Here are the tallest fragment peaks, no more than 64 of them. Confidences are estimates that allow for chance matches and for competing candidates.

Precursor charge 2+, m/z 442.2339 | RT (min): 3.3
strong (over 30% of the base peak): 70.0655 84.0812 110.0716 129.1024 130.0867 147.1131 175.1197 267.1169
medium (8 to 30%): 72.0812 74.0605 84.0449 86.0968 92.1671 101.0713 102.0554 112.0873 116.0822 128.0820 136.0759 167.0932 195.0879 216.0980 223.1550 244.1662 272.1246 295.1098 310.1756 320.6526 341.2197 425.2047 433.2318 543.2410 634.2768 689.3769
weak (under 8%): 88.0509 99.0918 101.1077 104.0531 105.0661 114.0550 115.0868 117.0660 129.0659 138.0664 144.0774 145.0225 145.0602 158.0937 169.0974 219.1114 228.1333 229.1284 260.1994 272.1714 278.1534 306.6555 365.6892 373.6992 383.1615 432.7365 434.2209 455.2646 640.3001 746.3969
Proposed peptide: HGPHGGPPK, very strong, 99%
Monoisotopic mass: 882.4460 Da
Bond coverage: 6 of 8
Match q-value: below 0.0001
From protein: IQ motif and SEC7 domain-containing protein 1 (Iqsec1, Q8R0S2)
Protein positions: 418-426
Protein's organism: Mus musculus
Order not shown by the fragments: P3-H4
Fragment assignments:
Imm-P: 70.0655
Imm-K-NH3: 84.0812
Imm-K: 101.1077
Imm-H: 110.0716
y1-H2O: 129.1024
y1-NH3: 130.0867
y1: 147.1131
a2: 167.0932
b2: 195.0879
y5(2+): 228.1333
y2: 244.1662
b6(2+): 272.1246
b7(2+): 320.6526
y3: 341.2197
y8(2+): 373.6992
p-H2O(2+): 433.2318
y5: 455.2646
b6: 543.2410
b7: 640.3001
y7: 689.3769
y8: 746.3969

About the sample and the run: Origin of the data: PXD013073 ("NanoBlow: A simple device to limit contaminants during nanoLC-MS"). Sampled organism(s): Mus musculus. Recorded for this sample: material: brain tryptic digest; dose: 100 ng peptide injected. Digested with trypsin. Spectra were recorded on Q Exactive using HCD fragmentation.